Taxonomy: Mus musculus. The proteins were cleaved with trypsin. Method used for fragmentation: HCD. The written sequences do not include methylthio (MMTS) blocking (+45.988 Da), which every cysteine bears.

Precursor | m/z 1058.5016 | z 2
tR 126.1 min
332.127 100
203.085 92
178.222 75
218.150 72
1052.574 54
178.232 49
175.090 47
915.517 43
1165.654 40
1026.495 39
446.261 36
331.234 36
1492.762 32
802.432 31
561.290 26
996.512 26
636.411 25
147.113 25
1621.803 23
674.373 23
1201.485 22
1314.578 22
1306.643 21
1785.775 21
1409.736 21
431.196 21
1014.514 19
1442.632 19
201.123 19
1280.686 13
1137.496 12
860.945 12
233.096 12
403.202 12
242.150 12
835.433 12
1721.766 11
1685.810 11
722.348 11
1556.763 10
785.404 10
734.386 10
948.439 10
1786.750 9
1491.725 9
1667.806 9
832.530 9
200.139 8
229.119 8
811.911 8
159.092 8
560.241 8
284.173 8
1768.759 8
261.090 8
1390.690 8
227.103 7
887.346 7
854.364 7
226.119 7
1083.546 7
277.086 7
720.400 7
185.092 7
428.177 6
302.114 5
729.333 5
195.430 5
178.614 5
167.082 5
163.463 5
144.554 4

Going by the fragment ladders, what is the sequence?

The precursor sits at m/z 1058.5016 with charge 2+, so the neutral mass is 2114.989 Da.

y series, C-terminal residue first, counted from water plus a proton (19.018):
y1 147.113: +128.095 = K
y2 218.150: +71.037 = A
y3 331.234: +113.084 = L/I
y4 446.261: +115.027 = D
y5 561.290: +115.029 = D
y6 674.373: +113.083 = L/I
y7 802.432: +128.059 = Q
y8 915.517: +113.085 = L/I
y9 1052.574: +137.057 = H
y10 1165.654: +113.080 = L/I
y11 1280.686: +115.032 = D
y12 1409.736: +129.050 = E
y13 1556.763: +147.027 = M(+15.99)
y14 1685.810: +129.047 = E
Going from the last y ion to the whole peptide (MH+): 430.19 = an open gap

In the b series, reading runs from the N-terminus and begins at a proton (1.007):
b2 203.085: +202.078 = perhaps A + M, or D + S, or T + T (order unknown)
b3 332.127: +129.042 = E
b4 431.196: +99.069 = V
b5 560.241: +129.045 = E
b? 1201.485: +641.244 = an open gap
b? 1314.578: +113.093 = L/I
b? 1442.632: +128.054 = Q
b? 1785.775: +343.143 = an open gap
Delta mass, final b ion to full peptide (MH+ minus water): 312.21 = perhaps R + R

These singly charged ions give only part of the sequence: <gap 202.078>EVEM(+15.99)EDLHLQLDDLAK. Mass does not tell L from I, so L stands for either.

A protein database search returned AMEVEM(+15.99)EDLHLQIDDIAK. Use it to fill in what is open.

The gap of 202.078 is AM, calculated 202.078.
Total: 2114.986 Da calculated, 2114.989 Da from the precursor.

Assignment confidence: 99%
Annotation:
ion	m/z
y1	147.11
a2	175.09
y2-H2O	200.14
y2-NH3	201.12
b2	203.09
y2	218.15
internal-EV	229.12
internal-ME-CO	233.10
internal-LQ	242.15
internal-ME	261.09
internal-EM(+15.99)	277.09
y3	331.23
b3	332.13
a4	403.20
b4	431.20
y4	446.26
b5	560.24
y5	561.29
y6	674.37
y7-NH3	785.40
y7	802.43
b8-CH4SO	887.35
y8	915.52
y9	1052.57
b10-CH4SO	1137.50
y10	1165.65
b10	1201.49
y11	1280.69
b11	1314.58
y12	1409.74
b12	1442.63
b13-CH4SO	1491.73
y13-CH4SO	1492.76
y13	1556.76
y14-CH4SO	1621.80
y14-H2O	1667.81
y14	1685.81
b15-CH4SO	1721.77
b15-NH3	1768.76
b15	1785.78